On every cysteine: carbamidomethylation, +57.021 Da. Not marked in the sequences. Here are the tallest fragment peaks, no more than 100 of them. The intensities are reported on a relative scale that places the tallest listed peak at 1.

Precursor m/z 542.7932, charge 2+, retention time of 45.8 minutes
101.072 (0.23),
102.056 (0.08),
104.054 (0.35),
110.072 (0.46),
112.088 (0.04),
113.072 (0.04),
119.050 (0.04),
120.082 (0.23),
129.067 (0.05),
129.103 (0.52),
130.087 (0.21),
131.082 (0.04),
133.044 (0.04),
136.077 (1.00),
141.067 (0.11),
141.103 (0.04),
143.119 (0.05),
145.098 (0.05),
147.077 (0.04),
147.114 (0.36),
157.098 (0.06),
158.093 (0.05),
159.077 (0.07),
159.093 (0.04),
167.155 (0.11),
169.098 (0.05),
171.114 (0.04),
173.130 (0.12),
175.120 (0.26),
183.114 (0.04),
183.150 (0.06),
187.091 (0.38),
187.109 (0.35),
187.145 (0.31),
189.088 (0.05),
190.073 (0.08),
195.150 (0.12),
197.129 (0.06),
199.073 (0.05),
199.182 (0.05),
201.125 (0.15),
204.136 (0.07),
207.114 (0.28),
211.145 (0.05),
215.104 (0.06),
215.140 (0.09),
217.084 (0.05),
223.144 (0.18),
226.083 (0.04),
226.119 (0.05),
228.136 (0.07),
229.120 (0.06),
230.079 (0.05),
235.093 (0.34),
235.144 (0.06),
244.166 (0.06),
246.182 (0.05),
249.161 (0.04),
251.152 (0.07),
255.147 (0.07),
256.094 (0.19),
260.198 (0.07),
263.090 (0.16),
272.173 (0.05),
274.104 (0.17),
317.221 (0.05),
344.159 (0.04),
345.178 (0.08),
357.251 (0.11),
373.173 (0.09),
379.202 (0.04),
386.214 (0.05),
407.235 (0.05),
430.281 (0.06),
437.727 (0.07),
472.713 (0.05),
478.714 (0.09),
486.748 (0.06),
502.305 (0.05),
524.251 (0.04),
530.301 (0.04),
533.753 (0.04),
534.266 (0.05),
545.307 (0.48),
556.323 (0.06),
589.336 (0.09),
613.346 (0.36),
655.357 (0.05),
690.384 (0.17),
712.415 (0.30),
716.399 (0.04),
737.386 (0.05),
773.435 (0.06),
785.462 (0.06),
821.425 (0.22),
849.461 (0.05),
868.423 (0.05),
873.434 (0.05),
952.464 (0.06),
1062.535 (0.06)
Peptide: GTDVVGGINPR 99%
Chemical formula: C45H77N15O16
Theoretical neutral mass: 1083.5673 Da
Mass error: +4.2 ppm
Cleavages seen: 8 of 10
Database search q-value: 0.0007
From protein: Succinate--CoA ligase [ADP-forming] subunit alpha, mitochondrial (LSC1, Q5A8X6)
Position in protein: 54-64
Protein's organism: Candida albicans
Neutral mass: 1083.572 Da
Cleavage: one end was not made by the enzyme
Order taken from the database: G1-T2, G7-I8
Ion assignments: 112.088 = Imm-R-NH3, 131.082 = a2, 141.067 = b2-H2O, 158.093 = y1-NH3, 159.077 = b2, 175.120 = y1, 255.147 = y2-NH3, 256.094 = b3-H2O, 272.173 = y2, 274.104 = b3, 345.178 = a4, 373.173 = b4, 386.214 = y3, 556.323 = y5, 613.346 = y6, 712.415 = y7

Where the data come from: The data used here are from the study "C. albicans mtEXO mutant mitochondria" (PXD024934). The sample material stems from Candida albicans. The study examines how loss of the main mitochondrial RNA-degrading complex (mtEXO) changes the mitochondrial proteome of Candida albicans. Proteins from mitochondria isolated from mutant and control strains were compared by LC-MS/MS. Sample conditions: material: isolated mitochondria; extract: FASP trypsin digest. The digesting enzyme was trypsin. Acquisition: HCD on LTQ Orbitrap Elite.